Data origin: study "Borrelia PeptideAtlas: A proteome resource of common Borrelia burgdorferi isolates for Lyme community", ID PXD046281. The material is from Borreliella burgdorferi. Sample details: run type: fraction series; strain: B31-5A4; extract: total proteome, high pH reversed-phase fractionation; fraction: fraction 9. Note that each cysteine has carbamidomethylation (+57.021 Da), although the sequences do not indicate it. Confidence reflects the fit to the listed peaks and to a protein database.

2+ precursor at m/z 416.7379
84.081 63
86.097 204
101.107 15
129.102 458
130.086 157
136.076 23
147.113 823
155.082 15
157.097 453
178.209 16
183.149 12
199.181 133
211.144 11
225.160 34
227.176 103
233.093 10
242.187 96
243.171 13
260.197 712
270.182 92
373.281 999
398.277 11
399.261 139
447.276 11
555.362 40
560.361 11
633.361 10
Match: KEN[Deamidated]SILK
Conf.: good, 85%
Other contenders: KENSILK as its M+1 isotope, speculative, 5%
The 1 Da shift has two readings: isotope or deamidation.
Formula: C36H65N9O13 | Matched intensity: 81% | Order not fixed by the main ion series: K1-S4
Identified fragments for the leading candidate: 84.081 imm. K-NH3, 86.097 imm. L/I, 101.107 a1, 129.102 y1-H2O, 130.086 y1-NH3, 147.113 y1, 199.181 int. IL-CO, 227.176 int. IL, 242.187 y2-H2O, 243.171 y2-NH3, 260.197 y2, 373.281 y3